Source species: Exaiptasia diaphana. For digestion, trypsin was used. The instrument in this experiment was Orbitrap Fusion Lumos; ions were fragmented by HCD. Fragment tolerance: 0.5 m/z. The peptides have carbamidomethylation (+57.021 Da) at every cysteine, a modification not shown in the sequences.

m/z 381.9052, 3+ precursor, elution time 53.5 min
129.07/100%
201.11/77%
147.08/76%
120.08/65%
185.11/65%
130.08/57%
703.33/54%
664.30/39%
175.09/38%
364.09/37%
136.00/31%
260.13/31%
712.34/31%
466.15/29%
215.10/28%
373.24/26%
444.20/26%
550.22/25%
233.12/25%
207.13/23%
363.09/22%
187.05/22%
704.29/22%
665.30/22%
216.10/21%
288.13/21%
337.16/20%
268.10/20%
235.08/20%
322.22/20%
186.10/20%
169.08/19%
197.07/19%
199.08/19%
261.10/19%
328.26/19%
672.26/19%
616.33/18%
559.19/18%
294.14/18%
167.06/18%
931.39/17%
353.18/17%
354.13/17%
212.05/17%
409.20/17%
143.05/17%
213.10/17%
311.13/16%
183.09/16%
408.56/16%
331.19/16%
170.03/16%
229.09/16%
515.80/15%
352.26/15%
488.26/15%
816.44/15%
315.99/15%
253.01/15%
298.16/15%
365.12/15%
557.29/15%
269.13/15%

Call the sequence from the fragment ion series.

Charge 3+ and m/z 381.9052 put the neutral mass of the precursor at 1142.694 Da.

Beginning at water plus a proton (19.018), read the y ions from the C-terminus:
y1 147.08: +128.06 = K/Q
y2 260.13: +113.05 = L/I
y3 373.24: +113.11 = L/I
y4 488.26: +115.02 = D
y5 616.33: +128.07 = K/Q
y6 703.33: +87.00 = S
y7 816.44: +113.11 = L/I
y8 931.39: +114.95 = D
From the last y ion up to MH+: 212.31 = a gap that fits D + P, or L/I + V (order open)

Combined: {212.31}DLS(K/Q)DLL(K/Q). These steps give only the mass of each gap. I and L are not distinguished.

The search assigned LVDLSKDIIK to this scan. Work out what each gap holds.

212.31: LV, 212.152 by calculation
The peptide's calculated mass is 1142.691 Da.

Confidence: very high, 99%
Fragment assignments: 147.08 is y1, 260.13 is y2, 373.24 is y3, 488.26 is y4, 616.33 is y5, 703.33 is y6, 352.26 is y6(2+), 816.44 is y7, 409.20 is y7(2+), 931.39 is y8, 466.15 is y8(2+), 515.80 is y9(2+), 328.26 is b3, 129.07 is y1-H2O, 185.11 is a2, 704.29 is y6 isotope